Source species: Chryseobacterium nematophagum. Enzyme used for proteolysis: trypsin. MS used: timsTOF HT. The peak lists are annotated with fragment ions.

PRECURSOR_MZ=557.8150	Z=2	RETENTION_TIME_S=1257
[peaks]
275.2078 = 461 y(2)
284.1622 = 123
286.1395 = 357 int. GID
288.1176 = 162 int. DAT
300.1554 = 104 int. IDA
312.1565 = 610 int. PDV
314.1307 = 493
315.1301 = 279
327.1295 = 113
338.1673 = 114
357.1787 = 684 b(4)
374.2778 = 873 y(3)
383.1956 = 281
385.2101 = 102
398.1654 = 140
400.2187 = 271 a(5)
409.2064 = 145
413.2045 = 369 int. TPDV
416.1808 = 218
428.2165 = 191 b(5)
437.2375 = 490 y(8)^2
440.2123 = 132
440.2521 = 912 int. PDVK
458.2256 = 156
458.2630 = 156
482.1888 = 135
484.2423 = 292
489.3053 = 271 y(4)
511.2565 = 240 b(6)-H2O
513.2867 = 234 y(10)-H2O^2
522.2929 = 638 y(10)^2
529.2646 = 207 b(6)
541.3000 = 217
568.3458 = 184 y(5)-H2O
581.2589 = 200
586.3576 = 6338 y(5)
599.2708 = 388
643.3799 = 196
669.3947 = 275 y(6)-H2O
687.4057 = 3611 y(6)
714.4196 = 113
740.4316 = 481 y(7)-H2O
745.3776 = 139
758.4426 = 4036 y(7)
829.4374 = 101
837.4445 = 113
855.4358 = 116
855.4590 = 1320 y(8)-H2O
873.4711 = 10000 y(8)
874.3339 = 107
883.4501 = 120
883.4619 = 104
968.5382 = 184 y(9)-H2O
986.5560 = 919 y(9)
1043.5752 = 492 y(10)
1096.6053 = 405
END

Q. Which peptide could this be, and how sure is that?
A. AGIDATPDVKK
Estimated confidence: very high
Not ruled out: -

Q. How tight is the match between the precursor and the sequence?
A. The calculated m/z is 557.8088, so the error is +11.2 ppm.